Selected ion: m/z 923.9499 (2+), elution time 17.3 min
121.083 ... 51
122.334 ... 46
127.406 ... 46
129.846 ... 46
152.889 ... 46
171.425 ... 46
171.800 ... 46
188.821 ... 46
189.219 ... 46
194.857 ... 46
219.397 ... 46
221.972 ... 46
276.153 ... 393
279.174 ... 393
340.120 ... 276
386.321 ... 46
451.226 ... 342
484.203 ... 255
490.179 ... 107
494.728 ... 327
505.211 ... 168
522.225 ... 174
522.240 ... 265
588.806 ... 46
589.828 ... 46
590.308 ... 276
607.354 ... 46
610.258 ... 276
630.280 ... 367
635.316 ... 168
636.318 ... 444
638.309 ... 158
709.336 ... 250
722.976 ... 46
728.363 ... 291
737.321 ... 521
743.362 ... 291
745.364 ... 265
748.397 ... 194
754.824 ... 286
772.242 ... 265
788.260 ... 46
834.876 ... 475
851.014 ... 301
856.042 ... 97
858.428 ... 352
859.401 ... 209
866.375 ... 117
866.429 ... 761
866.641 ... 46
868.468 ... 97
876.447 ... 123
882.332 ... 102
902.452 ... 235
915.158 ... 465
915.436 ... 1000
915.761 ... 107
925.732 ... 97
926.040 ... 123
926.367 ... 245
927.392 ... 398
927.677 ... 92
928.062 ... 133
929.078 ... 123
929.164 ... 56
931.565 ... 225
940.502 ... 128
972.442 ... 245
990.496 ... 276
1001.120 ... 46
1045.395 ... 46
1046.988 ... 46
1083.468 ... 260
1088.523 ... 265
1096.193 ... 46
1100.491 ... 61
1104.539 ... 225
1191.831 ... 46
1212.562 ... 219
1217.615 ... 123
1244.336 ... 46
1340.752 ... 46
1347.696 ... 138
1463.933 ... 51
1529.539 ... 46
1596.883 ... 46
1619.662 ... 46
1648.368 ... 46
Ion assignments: y4 (522.240), y5 (635.316), y6 (748.397), y7 (876.447), y8 (990.496), y9 (1104.539), y10 (1217.615), y14^2+ (866.429), b5 (630.280), b6 (743.362), b10 (1212.562), y4-NH3 (505.211), y7-H2O (858.428), b4-H2O (484.203), precursor-NH3^2+ (915.436)
Best candidate: DEKEQLNNQILC(cam)QSK
Certainty: very high
Mods: carbamidomethylation on C12
Theoretical neutral mass: 1845.8891 Da
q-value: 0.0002
From protein: Unconventional myosin-Vb (MYO5B, Q9ULV0)
Protein positions: 1029-1043
Protein's organism: Homo sapiens
Order taken from the database: E2-Q5, C12-K15

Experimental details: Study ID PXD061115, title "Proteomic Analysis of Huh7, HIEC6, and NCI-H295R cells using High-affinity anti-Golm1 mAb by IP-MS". The specimen is from Homo sapiens. Sample details: strain: NCI-H295R; treatment: control IgG pull-down; extract: immunoprecipitation. The sample was digested using trypsin. The spectra were recorded on Bruker Daltonics timsTOF series.